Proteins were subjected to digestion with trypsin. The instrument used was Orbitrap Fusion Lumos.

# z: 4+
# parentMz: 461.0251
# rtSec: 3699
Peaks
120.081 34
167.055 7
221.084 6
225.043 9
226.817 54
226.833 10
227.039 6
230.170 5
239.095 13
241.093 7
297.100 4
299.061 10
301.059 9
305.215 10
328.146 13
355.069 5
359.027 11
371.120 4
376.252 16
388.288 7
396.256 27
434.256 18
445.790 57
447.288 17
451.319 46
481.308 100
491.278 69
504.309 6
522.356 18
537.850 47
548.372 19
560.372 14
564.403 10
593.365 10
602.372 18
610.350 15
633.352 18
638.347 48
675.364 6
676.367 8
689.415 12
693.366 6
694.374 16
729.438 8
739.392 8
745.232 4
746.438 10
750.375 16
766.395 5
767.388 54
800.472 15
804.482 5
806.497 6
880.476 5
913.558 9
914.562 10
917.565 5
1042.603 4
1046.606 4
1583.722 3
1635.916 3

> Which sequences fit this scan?
[TMTpro]-EGFELAVSRPK[TMTpro] (very high, 99%)

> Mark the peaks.
y1: 451.319
y2: 548.372
y4++: 396.256
y5++: 445.790
y6++: 481.308
y7++: 537.850
y8++: 602.372
b1: 434.256
b2: 491.278
b3: 638.347
b4: 767.388
b5: 880.476
y8-H2O++: 593.365
a3: 610.350
a4: 739.392
imm F: 120.081
tag ion: 305.215

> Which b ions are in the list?
b1, b2, b3, b4 and b5.

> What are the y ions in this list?
y1, y2, y4, y5, y6, y7 and y8.

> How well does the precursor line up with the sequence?
Error +0.5 ppm vs. calculated m/z 461.0249.